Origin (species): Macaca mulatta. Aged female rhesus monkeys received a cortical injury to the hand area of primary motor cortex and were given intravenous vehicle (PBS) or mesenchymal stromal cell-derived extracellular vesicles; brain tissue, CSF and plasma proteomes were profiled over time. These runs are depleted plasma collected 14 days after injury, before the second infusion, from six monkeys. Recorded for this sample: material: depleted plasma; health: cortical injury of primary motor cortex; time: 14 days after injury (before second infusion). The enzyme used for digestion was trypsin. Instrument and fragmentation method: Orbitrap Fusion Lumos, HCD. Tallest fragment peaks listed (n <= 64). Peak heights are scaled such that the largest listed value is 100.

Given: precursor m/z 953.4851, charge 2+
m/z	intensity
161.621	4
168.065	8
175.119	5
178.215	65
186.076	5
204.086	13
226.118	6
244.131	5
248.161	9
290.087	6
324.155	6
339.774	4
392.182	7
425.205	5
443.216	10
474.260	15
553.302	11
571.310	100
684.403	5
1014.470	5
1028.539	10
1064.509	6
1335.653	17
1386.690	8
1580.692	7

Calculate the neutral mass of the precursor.
The neutral mass is 1904.956 Da, from (m/z − 1.00728) × 2.

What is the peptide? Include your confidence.
YLDKTEQWSALPPETK
Posterior probability: 99%

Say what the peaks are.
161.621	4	n/a
168.065	8	n/a
175.119	5	n/a
178.215	65	n/a
186.076	5	n/a
204.086	13	n/a
226.118	6	n/a
244.131	5	DK internal
248.161	9	y2
290.087	6	n/a
324.155	6	PPE internal
339.774	4	n/a
392.182	7	b3
425.205	5	PPET internal
443.216	10	n/a
474.260	15	y4
553.302	11	y5-18
571.310	100	y5
684.403	5	y6
1014.470	5	n/a
1028.539	10	y9
1064.509	6	b8
1335.653	17	b11
1386.690	8	y12
1580.692	7	n/a